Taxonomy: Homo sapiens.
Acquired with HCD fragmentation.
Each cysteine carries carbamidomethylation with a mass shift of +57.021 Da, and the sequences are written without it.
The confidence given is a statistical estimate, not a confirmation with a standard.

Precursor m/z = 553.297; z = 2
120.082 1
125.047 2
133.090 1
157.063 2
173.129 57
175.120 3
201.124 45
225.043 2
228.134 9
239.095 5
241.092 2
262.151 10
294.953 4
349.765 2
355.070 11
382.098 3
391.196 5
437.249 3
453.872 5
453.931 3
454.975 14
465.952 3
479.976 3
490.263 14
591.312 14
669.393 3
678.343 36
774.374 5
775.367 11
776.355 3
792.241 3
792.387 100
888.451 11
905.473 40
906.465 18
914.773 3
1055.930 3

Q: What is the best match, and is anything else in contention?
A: {"SLINSTVESR": "99%"}

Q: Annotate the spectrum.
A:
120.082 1 ?
125.047 2 ?
133.090 1 ?
157.063 2 ?
173.129 57 a2
175.120 3 y1
201.124 45 b2
225.043 2 ?
228.134 9 internal-IN
239.095 5 ?
241.092 2 ?
262.151 10 y2
294.953 4 ?
349.765 2 ?
355.070 11 ?
382.098 3 ?
391.196 5 y3
437.249 3 ?
453.872 5 ?
453.931 3 ?
454.975 14 ?
465.952 3 ?
479.976 3 ?
490.263 14 y4
591.312 14 y5
669.393 3 ?
678.343 36 y6
774.374 5 y7-H2O
775.367 11 y7-NH3
776.355 3 ?
792.241 3 ?
792.387 100 y7
888.451 11 y8-NH3
905.473 40 y8
906.465 18 ?
914.773 3 ?
1055.930 3 ?

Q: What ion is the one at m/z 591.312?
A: For m/z 591.312, the assignment is y5: the last 5 residues (TVESR), charge 1+.

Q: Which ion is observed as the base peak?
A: It is y7 at m/z 792.387: the last 7 residues (NSTVESR), charge 1+.

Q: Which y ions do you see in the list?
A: y1, y2, y3, y4, y5, y6, y7 and y8.